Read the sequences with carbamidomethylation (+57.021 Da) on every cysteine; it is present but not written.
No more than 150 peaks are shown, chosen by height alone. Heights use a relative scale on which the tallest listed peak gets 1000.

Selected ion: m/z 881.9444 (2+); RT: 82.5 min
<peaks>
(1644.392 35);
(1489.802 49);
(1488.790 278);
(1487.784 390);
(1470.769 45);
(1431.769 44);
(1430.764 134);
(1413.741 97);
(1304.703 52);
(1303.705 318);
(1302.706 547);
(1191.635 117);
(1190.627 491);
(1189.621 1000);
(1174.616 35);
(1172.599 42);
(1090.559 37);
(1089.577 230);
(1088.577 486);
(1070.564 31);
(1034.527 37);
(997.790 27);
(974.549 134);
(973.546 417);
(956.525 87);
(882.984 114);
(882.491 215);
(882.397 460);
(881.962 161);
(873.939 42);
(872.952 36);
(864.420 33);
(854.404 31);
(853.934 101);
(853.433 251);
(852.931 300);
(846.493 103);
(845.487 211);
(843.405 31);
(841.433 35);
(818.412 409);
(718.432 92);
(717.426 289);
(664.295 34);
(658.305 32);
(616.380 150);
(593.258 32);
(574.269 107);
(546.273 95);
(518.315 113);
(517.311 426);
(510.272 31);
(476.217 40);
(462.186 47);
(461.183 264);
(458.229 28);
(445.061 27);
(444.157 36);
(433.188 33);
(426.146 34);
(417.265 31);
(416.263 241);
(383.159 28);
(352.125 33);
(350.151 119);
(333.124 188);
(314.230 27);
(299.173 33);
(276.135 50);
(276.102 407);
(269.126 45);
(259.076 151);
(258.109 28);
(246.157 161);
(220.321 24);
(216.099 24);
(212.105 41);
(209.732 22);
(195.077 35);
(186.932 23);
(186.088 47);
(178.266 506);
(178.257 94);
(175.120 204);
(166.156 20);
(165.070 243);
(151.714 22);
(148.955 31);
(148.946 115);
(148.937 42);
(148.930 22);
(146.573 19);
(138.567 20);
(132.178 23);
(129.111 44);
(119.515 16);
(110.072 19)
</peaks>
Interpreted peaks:
175.120	y1 +R
246.157	y2 +A
416.263	y4 +GL
517.311	y5 +T
616.380	y6 +V
717.426	y7 +T
845.487	y8 +Q
973.546	y9 +Q
1088.577	y10 +D
1189.621	y11 +T
1302.706	y12 +L
1430.764	y13 +Q
1487.784	y14 +G
276.102	b2 +M[Oxidation]Q
333.124	b3 +G
461.183	b4 +Q
574.269	b5 +L
956.525	y9-NH3
1070.564	y10-H2O
1172.599	y11-NH3
1413.741	y13-NH3
1470.769	y14-NH3
212.105	b2-CH4SO
259.076	b2-NH3
269.126	b3-CH4SO
444.157	b4-NH3
510.272	b5-CH4SO
854.404	b8-CH4SO
433.188	a4
546.273	a5
186.088	QG internal
299.173	GQL internal
458.229	QLTD internal
417.265	y4 isotope
462.186	b4 isotope
518.315	y5 isotope
718.432	y7 isotope
846.493	y8 isotope
974.549	y9 isotope
1089.577	y10 isotope
1190.627	y11 isotope
1191.635	y11 2nd isotope
1303.705	y12 isotope
1304.703	y12 2nd isotope
1431.769	y13 isotope
1488.790	y14 isotope
1489.802	y14 2nd isotope
Call: M[Oxidation]QGQLTDQQTVTGLAR
Confidence in the match: high, 99%
PTMs: oxidation on M1 | Molecular formula: C71H123N23O27S | Error: +3.6 ppm | Backbone bonds with an ion: 13 of 15 | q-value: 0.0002 | From protein: SURF1-like protein (RHE_CH00960, Q2KBL5) | Protein positions: 119-134 | Species: Rhizobium etli | Measured neutral mass: 1761.874 Da

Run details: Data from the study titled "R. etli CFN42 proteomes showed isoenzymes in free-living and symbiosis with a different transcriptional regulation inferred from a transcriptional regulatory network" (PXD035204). The sample was prepared from Rhizobium etli CFN 42. Experimental condition: strain: CFN42; material: bacteroids from root nodules; setting: symbiosis with Phaseolus vulgaris; time: 18 days post-inoculation. The digesting enzyme was trypsin. MS2 spectra: HCD, acquired on LTQ.